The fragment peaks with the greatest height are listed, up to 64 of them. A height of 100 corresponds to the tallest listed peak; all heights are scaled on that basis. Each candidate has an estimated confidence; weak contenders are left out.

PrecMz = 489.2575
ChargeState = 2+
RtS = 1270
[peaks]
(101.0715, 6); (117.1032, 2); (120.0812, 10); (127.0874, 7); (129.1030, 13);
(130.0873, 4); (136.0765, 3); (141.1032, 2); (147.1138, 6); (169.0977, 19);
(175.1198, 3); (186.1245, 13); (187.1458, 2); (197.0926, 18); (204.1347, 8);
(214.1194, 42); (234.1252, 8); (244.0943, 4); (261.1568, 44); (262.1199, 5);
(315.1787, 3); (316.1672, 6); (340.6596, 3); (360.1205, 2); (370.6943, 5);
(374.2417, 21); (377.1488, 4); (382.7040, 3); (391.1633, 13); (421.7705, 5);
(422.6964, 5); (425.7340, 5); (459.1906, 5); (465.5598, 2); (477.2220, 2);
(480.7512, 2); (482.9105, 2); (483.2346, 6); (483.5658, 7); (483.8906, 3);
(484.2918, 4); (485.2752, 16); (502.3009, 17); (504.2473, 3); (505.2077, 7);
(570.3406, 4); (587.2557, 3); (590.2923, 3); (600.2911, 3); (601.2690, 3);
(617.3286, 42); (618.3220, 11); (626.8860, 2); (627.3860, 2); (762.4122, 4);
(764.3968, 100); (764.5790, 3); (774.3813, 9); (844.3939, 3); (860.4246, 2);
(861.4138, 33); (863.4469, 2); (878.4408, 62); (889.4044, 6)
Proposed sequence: VNFDQIGGK - very strong, 99%
PTMs: none
Intensity explained: 77%
Cleavages seen: 8 of 8
Protein: Competence protein ComFB (SAMN02745219_00892, A0A1M6DF55)
Position in protein: 62-70
Measured neutral mass: 976.500 Da
Residues the ladder does not order: none
Peaks accounted for:
- imm Q, 101.0715
- imm F, 120.0812
- y1-H2O+, 129.1030
- y1-NH3+, 130.0873
- y1+, 147.1138
- a2+, 186.1245
- b2-NH3+, 197.0926
- y2+, 204.1347
- b2+, 214.1194
- int(NF-CO), 234.1252
- int(DQ), 244.0943
- y3+, 261.1568
- int(NF), 262.1199
- y4+, 374.2417
- int(NFD), 377.1488
- y7++, 382.7040
- int(FDQ), 391.1633
- b4-NH3+, 459.1906
- y5-NH3+, 485.2752
- y5+, 502.3009
- int(FDQI), 504.2473
- int(NFDQ), 505.2077
- y6+, 617.3286
- y7+, 764.3968
- b7+, 774.3813
- y8-H2O+, 860.4246
- y8-NH3+, 861.4138
- y8+, 878.4408

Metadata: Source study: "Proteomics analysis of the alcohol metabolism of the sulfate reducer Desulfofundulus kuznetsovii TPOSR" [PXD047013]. This sample is of Desulfofundulus sp. TPOSR origin. Sample conditions: strain: TPOSR (DSM 110707); genome: GCF_011393055.1; material: cells; treatment: lactate (20 mM) as electron donor; time: mid-exponential phase. Proteins were subjected to digestion with trypsin. The instrument in this experiment was Orbitrap Exploris 480; ions were fragmented by HCD.